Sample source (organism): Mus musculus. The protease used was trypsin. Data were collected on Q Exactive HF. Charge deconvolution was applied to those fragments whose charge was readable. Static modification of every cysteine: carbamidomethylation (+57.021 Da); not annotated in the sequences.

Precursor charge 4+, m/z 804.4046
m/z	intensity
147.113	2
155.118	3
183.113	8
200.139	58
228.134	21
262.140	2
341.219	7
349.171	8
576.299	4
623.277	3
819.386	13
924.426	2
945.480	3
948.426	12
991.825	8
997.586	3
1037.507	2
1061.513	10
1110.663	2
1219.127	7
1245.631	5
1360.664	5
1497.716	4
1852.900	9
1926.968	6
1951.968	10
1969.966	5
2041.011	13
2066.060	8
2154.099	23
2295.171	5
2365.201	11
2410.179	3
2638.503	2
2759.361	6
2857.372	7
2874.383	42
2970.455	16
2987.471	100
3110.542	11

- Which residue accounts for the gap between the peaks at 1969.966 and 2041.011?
  That is a gap of 71.045, so it matches alanine (A) (residue mass 71.037).

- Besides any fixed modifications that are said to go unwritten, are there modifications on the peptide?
  The answer is no.

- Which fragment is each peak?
  y27 at 2987.471; a2 at 200.139; y26 at 2874.383; b20 at 2154.099; b2 at 228.134; y27-NH3 at 2970.455; y7 at 819.386; b19 at 2041.011; y8 at 948.426; y21 at 2365.201; y17 at 1951.968; y9 at 1061.513; y16 at 1852.900; y3 at 349.171; y26-NH3 at 2857.372; b3 at 341.219; y25 at 2759.361; y12 at 1360.664; b18 at 1969.966; y11 at 1245.631; y13 at 1497.716; y5 at 576.299; y1 at 147.113; y2 at 262.140

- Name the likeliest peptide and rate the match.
  NLIDEGHAATQLVNQLHDAIIENENLSDK (prob. 99%)

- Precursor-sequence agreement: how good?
  Theoretical m/z 804.4048; mass error -0.3 ppm.

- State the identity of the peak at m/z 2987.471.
  The ion observed at m/z 2987.471 is y27. It represents the last 27 residues (IDEGHAATQLVNQLHDAIIENENLSDK), charge 1+.

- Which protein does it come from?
  Replication factor C subunit 4 (Rfc4, Q99J62), residues 295 to 323.

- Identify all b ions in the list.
  b2, b3, b18, b19 and b20.